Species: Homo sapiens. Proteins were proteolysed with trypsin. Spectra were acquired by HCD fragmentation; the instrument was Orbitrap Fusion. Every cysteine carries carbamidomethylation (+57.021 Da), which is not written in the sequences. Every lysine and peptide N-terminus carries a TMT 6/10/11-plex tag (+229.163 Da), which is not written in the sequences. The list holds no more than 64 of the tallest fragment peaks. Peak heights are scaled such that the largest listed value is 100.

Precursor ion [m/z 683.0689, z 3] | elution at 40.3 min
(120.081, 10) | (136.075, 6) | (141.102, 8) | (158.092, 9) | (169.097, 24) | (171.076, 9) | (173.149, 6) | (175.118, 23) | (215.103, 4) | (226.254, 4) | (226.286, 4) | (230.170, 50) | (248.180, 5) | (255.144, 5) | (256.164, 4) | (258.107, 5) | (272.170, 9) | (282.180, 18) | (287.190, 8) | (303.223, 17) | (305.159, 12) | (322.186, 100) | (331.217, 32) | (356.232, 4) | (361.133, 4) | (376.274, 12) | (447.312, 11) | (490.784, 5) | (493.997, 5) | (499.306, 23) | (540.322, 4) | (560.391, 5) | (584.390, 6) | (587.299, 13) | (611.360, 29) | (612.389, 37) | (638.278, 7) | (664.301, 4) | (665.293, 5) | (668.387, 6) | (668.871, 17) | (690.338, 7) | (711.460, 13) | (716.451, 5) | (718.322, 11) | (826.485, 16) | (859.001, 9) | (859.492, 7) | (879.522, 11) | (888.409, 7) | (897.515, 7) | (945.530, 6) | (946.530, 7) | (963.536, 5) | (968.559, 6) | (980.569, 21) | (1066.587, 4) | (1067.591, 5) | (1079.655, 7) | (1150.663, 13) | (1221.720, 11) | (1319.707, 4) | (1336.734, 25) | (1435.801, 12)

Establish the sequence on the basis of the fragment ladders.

From precursor m/z 683.0689 and charge 3+, the neutral mass comes to 2046.185 Da.

The y ions, taken from the C-terminus, build up from water plus a proton (19.018):
y1 175.118: +156.100 = R
y2 272.170: +97.052 = P
y4 716.451: +444.281 = a gap (could be K(+229.16) + S, in either order)
y5 879.522: +163.071 = Y
y6 980.569: +101.047 = T
y8 1150.663: +170.094 = a gap (could be A + V, or G + L/I, in either order)
y9 1221.720: +71.057 = A
y10 1336.734: +115.014 = a gap consistent with D
y11 1435.801: +99.067 = V
What is left from the last y ion to MH+: 611.39 = residues not identified by this step

b ladder as read from the N-terminus, with a proton (1.007) as the base:
b1 331.217: +330.210 = T with the terminal +229.16
b3 499.306: +168.089 = a gap (could be A + P, in either order)
b4 612.389: +113.083 = L/I
b5 711.460: +99.071 = V
b6 826.485: +115.025 = a gap consistent with D
b7 897.515: +71.030 = A
b8 968.559: +71.044 = A

b 968.559 plus y 980.569 differs from the neutral mass plus two protons by 99.07 = V

These singly charged ions give only part of the sequence: T<gap 168.089>LV<gap 115.025>AAVTY<gap 444.281>PR. Leu and Ile weigh the same, so both are written L.

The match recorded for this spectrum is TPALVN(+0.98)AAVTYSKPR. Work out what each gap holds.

168.089 Da is PA, whose residues add up to 168.090.
115.025 Da is N(+0.98), whose residues add up to 115.027.
444.281 Da is SK(+229.16), whose residues add up to 444.290.
The peptide's calculated mass is 2046.188 Da.

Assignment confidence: 99%
Peak assignments: y(1) (175.118), y(2) (272.170), y(4) (716.451), y(5) (879.522), y(6) (980.569), y(6)²⁺ (490.784), y(7)²⁺ (540.322), y(8) (1150.663), y(9) (1221.720), y(9)²⁺ (611.360), y(10) (1336.734), y(10)²⁺ (668.871), y(11) (1435.801), y(14)²⁺ (859.001), b(1) (331.217), b(3) (499.306), b(4) (612.389), b(5) (711.460), b(6) (826.485), b(7) (897.515), b(8) (968.559), y(1)-NH3 (158.092), y(2)-NH3 (255.144), y(6)-NH3 (963.536), y(10)-NH3 (1319.707), a(1) (303.223), PA-CO internal (141.102), PA internal (169.097), VN(+0.98) internal (215.103), N(+0.98)AA internal (258.107), PAL internal (282.180), immonium Y (136.075), intact tag (230.170)